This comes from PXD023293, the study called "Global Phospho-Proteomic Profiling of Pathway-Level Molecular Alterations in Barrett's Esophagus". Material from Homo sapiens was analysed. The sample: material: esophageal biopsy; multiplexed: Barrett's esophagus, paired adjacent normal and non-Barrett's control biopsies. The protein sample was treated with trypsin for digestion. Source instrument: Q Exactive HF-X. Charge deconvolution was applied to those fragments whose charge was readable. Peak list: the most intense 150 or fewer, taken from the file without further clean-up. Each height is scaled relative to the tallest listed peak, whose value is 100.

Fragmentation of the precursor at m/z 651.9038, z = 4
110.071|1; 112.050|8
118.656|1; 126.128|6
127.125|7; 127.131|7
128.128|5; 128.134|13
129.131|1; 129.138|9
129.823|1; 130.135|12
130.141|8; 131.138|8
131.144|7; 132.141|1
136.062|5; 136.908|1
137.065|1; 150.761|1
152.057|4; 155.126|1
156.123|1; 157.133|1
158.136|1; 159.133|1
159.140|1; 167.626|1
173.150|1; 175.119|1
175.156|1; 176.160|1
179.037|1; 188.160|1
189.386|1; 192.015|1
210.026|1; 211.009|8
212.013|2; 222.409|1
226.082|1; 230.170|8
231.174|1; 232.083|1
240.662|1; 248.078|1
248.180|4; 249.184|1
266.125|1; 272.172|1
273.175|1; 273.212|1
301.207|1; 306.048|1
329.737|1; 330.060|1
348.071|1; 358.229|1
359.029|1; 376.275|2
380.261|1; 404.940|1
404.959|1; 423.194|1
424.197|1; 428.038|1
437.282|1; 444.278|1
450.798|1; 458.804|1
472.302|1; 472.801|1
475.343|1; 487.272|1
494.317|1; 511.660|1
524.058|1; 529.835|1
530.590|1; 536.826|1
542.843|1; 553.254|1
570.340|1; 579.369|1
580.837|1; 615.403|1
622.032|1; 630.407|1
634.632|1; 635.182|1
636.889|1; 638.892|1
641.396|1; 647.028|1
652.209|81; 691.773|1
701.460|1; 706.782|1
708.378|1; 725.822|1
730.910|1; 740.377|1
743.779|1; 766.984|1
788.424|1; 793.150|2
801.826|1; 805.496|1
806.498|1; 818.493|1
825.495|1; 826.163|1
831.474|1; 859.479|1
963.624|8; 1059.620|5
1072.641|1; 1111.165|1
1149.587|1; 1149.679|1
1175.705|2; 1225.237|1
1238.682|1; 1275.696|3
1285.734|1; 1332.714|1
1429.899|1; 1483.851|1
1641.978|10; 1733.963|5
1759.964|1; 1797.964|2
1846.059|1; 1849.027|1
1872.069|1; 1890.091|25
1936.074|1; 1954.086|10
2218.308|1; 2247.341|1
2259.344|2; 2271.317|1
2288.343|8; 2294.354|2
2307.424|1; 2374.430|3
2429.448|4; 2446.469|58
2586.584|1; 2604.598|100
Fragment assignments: 2604.598 -> p, 128.134 -> reporter ion, 130.135 -> reporter ion, 1641.978 -> b9, 129.138 -> reporter ion, 131.138 -> reporter ion, 230.170 -> whole tag, 963.624 -> y4, 130.141 -> reporter ion, 127.131 -> reporter ion, 127.125 -> reporter ion, 131.144 -> reporter ion, 126.128 -> reporter ion, 128.128 -> reporter ion, 376.275 -> y1, 1175.705 -> y6, 1429.899 -> b7, 129.131 -> reporter ion, 273.212 -> a1, 301.207 -> b1, 766.984 -> y7++, 231.174 -> whole tag isotope, 132.141 -> reporter ion isotope, 536.826 -> b6++, 1072.641 -> b6, 706.782 -> y10+++, 472.302 -> b5++, 743.779 -> b12+++, 487.272 -> b3, 511.660 -> y7+++, 358.229 -> b2
Sequence: [TMT6plex]-AGEK[TMT6plex]VEK[TMT6plex]PDTK[TMT6plex]EK[TMT6plex] 0.90
Formula: C102[13C]20H207N22[15N]5O33 | Precursor error: -0.4 ppm | Explained intensity: 43% | Bonds covered: 8 of 12 | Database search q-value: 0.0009 | Source protein: Large ribosomal subunit protein eL6 (RPL6, Q02878) | Position in protein: 2-14 | Precursor neutral mass: 2603.586 Da